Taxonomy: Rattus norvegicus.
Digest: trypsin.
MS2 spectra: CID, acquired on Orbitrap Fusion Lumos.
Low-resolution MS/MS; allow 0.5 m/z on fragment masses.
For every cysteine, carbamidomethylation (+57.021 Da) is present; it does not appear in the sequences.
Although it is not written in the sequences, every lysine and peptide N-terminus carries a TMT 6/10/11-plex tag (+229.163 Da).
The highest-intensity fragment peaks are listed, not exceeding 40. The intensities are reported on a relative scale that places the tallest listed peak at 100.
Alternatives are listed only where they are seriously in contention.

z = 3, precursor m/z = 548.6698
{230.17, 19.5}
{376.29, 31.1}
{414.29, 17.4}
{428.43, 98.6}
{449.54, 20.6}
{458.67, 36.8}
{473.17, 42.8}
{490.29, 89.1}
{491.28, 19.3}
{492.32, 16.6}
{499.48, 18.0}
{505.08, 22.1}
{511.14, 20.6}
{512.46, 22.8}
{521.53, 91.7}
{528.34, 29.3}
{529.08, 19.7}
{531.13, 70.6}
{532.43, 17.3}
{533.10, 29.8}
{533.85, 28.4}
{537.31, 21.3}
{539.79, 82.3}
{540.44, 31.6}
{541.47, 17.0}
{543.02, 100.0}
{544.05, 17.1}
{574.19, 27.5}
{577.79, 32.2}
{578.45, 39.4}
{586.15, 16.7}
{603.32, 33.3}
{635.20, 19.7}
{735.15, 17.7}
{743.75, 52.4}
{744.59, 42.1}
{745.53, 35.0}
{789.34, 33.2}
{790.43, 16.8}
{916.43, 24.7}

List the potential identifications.
1. RNLIEWLNK (fairly confident)

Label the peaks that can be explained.
| m/z | ion |
|---|---|
| 376.29 | y1 |
| 428.43 | b5++ |
| 490.29 | y2 |
| 491.28 | y2 13C |
| 512.46 | b6-H2O++ |
| 521.53 | b6++ |
| 543.02 | parent-H2O+++ |
| 577.79 | b7++ |
| 603.32 | y3 |
| 635.20 | b8++ |
| 789.34 | y4 |
| 790.43 | y4 13C |

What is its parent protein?
Carboxymethylenebutenolidase homolog (Cmbl, Q7TP52), residues 235 to 243.